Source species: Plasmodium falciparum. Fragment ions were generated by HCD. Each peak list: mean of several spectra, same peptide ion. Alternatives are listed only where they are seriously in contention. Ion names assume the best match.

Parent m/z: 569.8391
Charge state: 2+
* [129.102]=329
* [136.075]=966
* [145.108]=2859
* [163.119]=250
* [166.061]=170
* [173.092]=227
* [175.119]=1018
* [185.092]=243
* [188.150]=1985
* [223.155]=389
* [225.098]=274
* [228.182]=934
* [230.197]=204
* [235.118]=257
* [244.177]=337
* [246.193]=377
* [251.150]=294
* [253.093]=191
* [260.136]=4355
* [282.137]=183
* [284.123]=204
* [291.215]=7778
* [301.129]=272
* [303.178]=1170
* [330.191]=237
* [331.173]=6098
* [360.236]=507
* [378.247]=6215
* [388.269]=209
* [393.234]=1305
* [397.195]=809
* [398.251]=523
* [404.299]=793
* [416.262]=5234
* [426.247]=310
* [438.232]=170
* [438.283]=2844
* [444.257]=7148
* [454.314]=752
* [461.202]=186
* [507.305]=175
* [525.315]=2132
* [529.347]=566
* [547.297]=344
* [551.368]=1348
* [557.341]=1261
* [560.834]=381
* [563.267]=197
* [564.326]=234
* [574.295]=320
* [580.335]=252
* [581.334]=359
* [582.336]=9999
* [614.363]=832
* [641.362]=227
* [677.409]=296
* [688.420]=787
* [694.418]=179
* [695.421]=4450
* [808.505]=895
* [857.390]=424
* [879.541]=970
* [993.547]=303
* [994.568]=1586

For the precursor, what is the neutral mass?
In daltons, 1137.664, from (m/z − 1.00728) × 2.

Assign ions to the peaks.
y1 = 291.215, y2 = 378.247, y3 = 525.315, y4 = 582.336, y5 = 695.421, y6 = 808.505, y7 = 879.541, b1 = 260.136, b2 = 331.173, b3 = 444.257, b4 = 557.341, b5 = 614.363, y2-H2O = 360.236, y3-H2O = 507.305, y4-H2O = 564.326, y5-H2O = 677.409, b3-H2O = 426.247, a2 = 303.178, a3 = 416.262, a4 = 529.347, parent-H2O++ = 560.834, tag ion = 145.108

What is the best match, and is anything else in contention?
  [iTRAQ4plex]-DALIGFSK[iTRAQ4plex] 99%